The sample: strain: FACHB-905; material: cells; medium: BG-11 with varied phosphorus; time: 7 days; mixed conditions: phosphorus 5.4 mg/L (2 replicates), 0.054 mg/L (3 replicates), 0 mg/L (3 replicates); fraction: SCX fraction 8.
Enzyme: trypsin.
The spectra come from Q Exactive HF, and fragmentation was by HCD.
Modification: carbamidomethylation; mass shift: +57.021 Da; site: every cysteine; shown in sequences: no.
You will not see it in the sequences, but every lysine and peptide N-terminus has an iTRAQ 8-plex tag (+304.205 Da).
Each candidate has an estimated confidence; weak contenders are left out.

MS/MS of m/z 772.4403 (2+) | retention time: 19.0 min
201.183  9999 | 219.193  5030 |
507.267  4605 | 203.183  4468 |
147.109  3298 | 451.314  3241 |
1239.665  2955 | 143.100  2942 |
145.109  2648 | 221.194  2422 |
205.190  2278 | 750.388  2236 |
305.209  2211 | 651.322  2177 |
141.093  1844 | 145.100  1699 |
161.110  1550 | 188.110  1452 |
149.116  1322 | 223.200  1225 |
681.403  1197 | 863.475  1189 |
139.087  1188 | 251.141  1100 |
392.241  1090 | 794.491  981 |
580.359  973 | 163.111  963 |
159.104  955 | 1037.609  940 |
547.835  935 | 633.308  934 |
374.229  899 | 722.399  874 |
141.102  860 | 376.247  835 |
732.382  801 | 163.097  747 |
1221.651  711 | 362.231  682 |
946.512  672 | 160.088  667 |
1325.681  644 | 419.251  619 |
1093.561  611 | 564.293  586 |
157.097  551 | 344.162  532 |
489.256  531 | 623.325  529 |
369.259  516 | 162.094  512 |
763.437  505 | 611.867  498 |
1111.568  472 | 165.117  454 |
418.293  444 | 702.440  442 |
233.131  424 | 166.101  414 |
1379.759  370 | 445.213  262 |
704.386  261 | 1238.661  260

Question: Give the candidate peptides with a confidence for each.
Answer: SDGSVLTEK (high, 99%)

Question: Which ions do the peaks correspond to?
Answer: 305.209 is whole tag | 392.241 is b1 | 451.314 is y1 | 489.256 is b2-H2O | 507.267 is b2 | 564.293 is b3 | 580.359 is y2 | 623.325 is a4 | 633.308 is b4-H2O | 651.322 is b4 | 681.403 is y3 | 722.399 is a5 | 732.382 is b5-H2O | 750.388 is b5 | 763.437 is parent-H2O^2+ | 794.491 is y4 | 863.475 is b6 | 946.512 is b7-H2O | 1037.609 is y7 | 1093.561 is b8

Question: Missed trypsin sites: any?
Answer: None were missed.